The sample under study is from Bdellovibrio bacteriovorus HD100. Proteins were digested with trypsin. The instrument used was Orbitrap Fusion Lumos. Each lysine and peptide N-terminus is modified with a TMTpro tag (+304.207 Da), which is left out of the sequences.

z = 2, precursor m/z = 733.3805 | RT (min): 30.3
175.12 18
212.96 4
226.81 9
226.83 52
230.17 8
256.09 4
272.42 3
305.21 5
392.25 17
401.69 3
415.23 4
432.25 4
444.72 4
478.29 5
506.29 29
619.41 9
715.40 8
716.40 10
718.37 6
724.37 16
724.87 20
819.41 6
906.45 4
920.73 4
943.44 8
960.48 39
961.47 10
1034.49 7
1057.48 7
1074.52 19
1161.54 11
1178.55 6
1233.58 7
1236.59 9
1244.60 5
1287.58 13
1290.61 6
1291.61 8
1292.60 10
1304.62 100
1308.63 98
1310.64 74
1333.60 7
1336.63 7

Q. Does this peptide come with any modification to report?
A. No, nothing to report.

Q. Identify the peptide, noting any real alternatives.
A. SNPESSQGSLR, 0.99

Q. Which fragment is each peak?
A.
- 175.12: y1
- 305.21: whole tag
- 392.25: b1
- 415.23: y4-NH3
- 432.25: y4
- 478.29: a2
- 506.29: b2
- 724.37: parent-H2O²⁺
- 724.87: parent-NH3²⁺
- 819.41: b5
- 906.45: b6
- 943.44: y9-NH3
- 960.48: y9
- 1034.49: b7
- 1057.48: y10-NH3
- 1074.52: y10
- 1161.54: b9-NH3
- 1178.55: b9

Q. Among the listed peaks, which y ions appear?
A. y1, y4, y9 and y10.

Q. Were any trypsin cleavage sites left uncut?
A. No missed sites.